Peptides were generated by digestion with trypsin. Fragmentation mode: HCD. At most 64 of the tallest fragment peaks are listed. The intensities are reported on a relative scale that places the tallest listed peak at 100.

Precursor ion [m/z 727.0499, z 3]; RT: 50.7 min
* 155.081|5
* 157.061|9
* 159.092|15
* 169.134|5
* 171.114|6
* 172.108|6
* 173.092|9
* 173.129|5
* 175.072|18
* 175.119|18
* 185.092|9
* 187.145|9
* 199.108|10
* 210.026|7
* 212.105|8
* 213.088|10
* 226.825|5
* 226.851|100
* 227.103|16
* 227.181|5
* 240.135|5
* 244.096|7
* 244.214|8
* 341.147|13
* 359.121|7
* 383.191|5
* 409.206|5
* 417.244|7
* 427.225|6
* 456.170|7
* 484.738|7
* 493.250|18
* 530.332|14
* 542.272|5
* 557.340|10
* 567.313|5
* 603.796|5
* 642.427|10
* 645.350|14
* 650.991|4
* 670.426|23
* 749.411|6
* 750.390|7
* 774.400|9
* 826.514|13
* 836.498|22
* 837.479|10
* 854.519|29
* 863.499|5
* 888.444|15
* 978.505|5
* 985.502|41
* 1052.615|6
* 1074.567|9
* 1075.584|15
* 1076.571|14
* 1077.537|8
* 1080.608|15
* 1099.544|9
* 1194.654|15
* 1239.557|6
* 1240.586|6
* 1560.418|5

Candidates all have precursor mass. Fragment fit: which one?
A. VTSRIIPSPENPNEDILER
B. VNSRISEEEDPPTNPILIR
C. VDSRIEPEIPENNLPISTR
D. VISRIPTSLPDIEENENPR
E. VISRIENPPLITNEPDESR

Answer: A, VTSRIIPSPENPNEDILER. b and y ions with a match: 14 for A, 2 for B, 1 for C, 2 for D and 2 for E.

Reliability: almost certain, 99%
Labelled peaks: 173.129 -> a2 | 175.119 -> y1 | 341.147 -> int(PEN) | 359.121 -> int(NED) | 417.244 -> y3 | 427.225 -> b4-NH3 | 456.170 -> int(PNED) | 484.738 -> y8-NH3 2+ | 493.250 -> y8 2+ | 530.332 -> y4 | 557.340 -> b5 | 642.427 -> a6 | 645.350 -> y5 | 670.426 -> b6 | 774.400 -> y6 | 826.514 -> a8 | 836.498 -> b8-H2O | 837.479 -> b8-NH3 | 854.519 -> b8 | 888.444 -> y7 | 985.502 -> y8 | 1052.615 -> a10 | 1080.608 -> b10 | 1099.544 -> y9 | 1194.654 -> b11